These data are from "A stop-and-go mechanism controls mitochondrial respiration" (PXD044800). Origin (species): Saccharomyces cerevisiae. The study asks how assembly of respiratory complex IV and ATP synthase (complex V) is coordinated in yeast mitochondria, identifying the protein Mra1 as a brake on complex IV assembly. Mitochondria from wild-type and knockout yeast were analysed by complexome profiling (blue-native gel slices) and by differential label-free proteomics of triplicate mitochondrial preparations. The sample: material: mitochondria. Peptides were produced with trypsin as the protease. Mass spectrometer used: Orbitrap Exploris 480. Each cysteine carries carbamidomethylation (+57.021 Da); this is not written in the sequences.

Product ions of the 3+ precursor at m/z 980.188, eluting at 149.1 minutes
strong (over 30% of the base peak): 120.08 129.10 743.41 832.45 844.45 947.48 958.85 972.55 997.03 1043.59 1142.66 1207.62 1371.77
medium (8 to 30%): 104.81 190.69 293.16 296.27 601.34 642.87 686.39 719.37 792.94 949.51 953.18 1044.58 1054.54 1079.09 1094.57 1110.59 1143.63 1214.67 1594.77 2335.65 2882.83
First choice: KESNFLIDFLM(ox)GGVSAAVAKTAASPIER
Probability correct: 90%
Also possible: none in contention
Modifications: oxidation on M11
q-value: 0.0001
From protein: ADP,ATP carrier protein 2 (PET9, P18239)
Location: 19-46
Neutral mass: 2937.542 Da
Residues the ladder does not order: K1-L6, G12-V14, S24-R28
Fragment matches: y5 (601.34), y7 (743.41), y8 (844.45), y9 (972.55), y10 (1043.59), y11 (1142.66), y13^2+ (642.87), y14 (1371.77), y14^2+ (686.39), y17^2+ (792.94), y22^2+ (1110.59), b6 (719.37), b7 (832.45), b8 (947.48), b9 (1094.57), b10 (1207.62), precursor-64^3+ (958.85), imm F (120.08)